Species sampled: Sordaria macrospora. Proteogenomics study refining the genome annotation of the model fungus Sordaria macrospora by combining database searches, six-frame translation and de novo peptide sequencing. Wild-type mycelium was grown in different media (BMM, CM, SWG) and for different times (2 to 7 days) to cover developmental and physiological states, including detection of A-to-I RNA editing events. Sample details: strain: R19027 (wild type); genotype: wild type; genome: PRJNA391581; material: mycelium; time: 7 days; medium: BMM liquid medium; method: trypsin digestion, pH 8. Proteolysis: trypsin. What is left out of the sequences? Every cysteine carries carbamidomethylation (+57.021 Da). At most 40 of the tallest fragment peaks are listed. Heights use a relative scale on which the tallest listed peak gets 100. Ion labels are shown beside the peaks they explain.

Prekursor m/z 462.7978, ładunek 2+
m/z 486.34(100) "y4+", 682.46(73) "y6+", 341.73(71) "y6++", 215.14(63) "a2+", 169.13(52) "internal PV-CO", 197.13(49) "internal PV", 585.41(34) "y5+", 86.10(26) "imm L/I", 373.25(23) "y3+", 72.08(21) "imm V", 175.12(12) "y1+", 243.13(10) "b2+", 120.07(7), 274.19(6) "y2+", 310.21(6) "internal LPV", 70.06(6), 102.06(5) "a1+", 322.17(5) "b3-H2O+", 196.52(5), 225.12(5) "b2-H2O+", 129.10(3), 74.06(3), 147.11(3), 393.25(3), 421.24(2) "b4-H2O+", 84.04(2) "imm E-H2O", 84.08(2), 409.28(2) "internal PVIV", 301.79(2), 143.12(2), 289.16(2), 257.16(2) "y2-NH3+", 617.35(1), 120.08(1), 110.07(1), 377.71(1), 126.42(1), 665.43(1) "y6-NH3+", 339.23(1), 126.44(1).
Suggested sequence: ELPVIVVR, near certain
PTMs: none
Monoisotopic mass: 923.5804 Da
Precursor mass error: +0.7 ppm
Intensity explained: 93%
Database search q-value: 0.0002
Protein: Trafficking protein particle complex II-specific subunit 65 IgD3 domain-containing protein (SMACR_02794, A0A8S9A3P8)
Protein positions: 659-666
Order not fixed by the main ion series: E1-L2